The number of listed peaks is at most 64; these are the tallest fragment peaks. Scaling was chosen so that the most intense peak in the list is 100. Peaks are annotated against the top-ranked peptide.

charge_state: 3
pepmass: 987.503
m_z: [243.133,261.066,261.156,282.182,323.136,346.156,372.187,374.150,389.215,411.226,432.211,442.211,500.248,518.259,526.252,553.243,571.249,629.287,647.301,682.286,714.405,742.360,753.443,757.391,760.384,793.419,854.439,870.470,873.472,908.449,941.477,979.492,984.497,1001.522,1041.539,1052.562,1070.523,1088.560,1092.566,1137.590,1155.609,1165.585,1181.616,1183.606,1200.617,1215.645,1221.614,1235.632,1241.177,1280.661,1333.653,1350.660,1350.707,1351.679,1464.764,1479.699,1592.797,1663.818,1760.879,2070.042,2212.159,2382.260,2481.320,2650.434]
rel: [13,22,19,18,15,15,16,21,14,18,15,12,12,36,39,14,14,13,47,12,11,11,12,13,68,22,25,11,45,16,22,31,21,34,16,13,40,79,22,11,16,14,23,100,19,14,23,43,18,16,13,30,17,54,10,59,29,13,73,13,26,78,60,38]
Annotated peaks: 261.156 y_2, 389.215 y_3, 518.259 y_4, 647.301 y_5, 760.384 y_6, 873.472 y_7, 1001.522 y_8, 1088.560 y_9, 1235.632 y_10, 1350.660 y_11, 1479.699 y_12, 1592.797 y_13, 1663.818 y_14, 1760.879 y_15, 1200.617 b_10, 372.187 y_3-NH3, 500.248 y_4-H2O, 629.287 y_5-H2O, 984.497 y_8-NH3, 323.136 b_3-NH3, 571.249 b_5-NH3, 941.477 b_8-NH3, 1070.523 b_9-NH3, 1183.606 b_10-NH3, 1280.661 b_11-NH3, 1350.707 b_12-H2O, 1351.679 b_12-NH3, 1464.764 b_13-NH3, 854.439 b_15-H2O^2+, 2070.042 b_18-H2O, 243.133 int. LE, 282.182 int. LPA, 411.226 int. ELPA, 526.252 int. PALED
Assignment: QPNFTEKLELPALEDFSQLLEEQNK, confident
Formula: C132H206N32O45
Monoisotopic mass: 2959.4815 Da
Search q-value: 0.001
Stretches of unproven order: Q1-L10, N24-K25

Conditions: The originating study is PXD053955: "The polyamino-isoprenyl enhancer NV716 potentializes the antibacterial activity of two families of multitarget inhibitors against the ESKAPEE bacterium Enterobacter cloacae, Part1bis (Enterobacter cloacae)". The sample is from Enterobacter cloacae. Conditions of this sample: strain: ATCC 23355; material: cell lysate; extract: streptavidin enrichment of click-labelled proteins. The proteins underwent trypsin digestion. Instrument | Q Exactive Plus. Charge deconvolution was applied to those fragments whose charge was readable.